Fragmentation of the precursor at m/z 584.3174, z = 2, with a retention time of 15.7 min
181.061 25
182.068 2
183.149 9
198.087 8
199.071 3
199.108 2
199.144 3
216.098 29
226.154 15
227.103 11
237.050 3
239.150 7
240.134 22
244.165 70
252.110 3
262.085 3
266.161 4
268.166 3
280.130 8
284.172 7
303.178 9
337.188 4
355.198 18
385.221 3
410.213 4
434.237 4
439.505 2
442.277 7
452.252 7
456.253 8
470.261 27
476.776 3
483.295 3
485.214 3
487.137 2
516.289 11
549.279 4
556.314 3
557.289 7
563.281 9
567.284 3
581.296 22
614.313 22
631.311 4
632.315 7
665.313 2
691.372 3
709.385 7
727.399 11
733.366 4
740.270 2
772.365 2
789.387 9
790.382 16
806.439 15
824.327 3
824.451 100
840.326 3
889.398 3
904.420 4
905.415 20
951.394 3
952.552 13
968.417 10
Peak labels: 244.165 [y2]; 470.261 [y4]; 557.289 [y5]; 614.313 [y6]; 727.399 [y7]; 824.451 [y8]; 952.552 [y9]; 476.776 [y9(2+)]; 216.098 [b2]; 226.154 [y2-H2O]; 355.198 [y3-H2O]; 452.252 [y4-H2O]; 709.385 [y7-H2O]; 806.439 [y8-H2O]; 198.087 [b2-H2O]; 199.071 [b2-NH3]; 199.108 [internal PE-CO]; 227.103 [internal PE]; 268.166 [internal PIG]; 581.296 [internal PIGSPE]
Top hit: SQKPIGSPEPK
How sure: 0.90
Modifications: none
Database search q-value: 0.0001
Organism: Leishmania mexicana
Measured neutral mass: 1166.620 Da
Residues whose order the peaks leave open: S1-Q2, P8-E9, P10-K11

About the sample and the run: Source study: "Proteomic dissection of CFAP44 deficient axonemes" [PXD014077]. This one is from Leishmania mexicana MHOM/GT/2001/U1103. Sample details: strain: MHOM/GT/2001/U1103 Cas9 T7; material: flagellar skeletons (axonemes) of promastigotes; genotype: parental (Cas9 T7); extract: detergent- and salt-insoluble flagellar skeleton fraction. Proteolytic enzyme: trypsin. Run on Q Exactive, fragmented with HCD.